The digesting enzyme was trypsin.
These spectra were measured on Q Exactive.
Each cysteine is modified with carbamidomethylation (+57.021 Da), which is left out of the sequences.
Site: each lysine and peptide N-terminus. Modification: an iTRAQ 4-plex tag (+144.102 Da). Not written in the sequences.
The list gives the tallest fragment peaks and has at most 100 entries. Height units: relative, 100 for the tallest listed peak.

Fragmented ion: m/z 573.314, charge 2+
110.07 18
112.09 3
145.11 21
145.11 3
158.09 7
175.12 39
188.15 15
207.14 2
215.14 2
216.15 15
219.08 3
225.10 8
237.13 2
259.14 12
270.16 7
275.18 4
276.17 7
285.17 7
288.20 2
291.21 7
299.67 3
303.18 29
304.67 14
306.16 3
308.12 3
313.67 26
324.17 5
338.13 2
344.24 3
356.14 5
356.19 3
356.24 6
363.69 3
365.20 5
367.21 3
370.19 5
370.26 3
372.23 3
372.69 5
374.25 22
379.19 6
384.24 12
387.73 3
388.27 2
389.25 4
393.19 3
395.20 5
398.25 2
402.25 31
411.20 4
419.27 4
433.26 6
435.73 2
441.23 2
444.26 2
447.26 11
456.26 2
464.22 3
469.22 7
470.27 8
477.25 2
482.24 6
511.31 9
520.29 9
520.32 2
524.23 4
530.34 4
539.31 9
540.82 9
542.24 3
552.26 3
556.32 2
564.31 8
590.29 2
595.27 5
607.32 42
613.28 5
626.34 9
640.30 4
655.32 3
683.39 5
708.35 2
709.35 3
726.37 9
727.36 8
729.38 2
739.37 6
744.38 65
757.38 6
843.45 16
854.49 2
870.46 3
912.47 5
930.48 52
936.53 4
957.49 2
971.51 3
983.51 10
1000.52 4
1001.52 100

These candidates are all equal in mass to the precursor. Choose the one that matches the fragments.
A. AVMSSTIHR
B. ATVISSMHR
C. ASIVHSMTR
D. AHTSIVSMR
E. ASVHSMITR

E = ASVHSMITR. A count of matched b and y ions gives 4 for A, 4 for B, 9 for C, 7 for D and 21 for E.

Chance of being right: 0.99
Peak labels: 744.38 y6+, 930.48 y8+, 607.32 y5+, 175.12 y1+, 402.25 b3+, 303.18 b2+, 313.67 b5++, 374.25 a3+, 145.11 tag ion, 110.07 H immonium, 843.45 y7+, 216.15 b1+, 188.15 a1+, 304.67 b5-H2O++, 384.24 b3-H2O+, 259.14 y2-NH3+, 726.37 y6-H2O+, 626.34 b5+, 539.31 b4+, 520.29 y4+, 511.31 a4+, 225.10 internal HS, 727.36 y6-NH3+, 564.31 precursor-H2O++, 276.17 y2+, 158.09 y1-NH3+, 285.17 b2-H2O+, 469.22 internal HSMI, 270.16 b4++, 379.19 b6++, 739.37 b6-H2O+, 757.38 b6+, 372.69 y6++, 370.19 b6-H2O++, 324.17 internal SVH, 356.14 internal HSM, 912.47 y8-H2O+, 275.18 a2+, 411.20 internal SVHS, 389.25 y3+, 870.46 b7+, 306.16 internal SVH-H2O, 219.08 internal SM, 112.09 R-NH3 immonium, 372.23 y3-NH3+, 363.69 y6-H2O++, 971.51 b8+, 590.29 y5-NH3+, 338.13 internal HSM-H2O, 477.25 b8-H2O++, 215.14 internal IT, 729.38 a6+, 237.13 internal VH, 435.73 b7++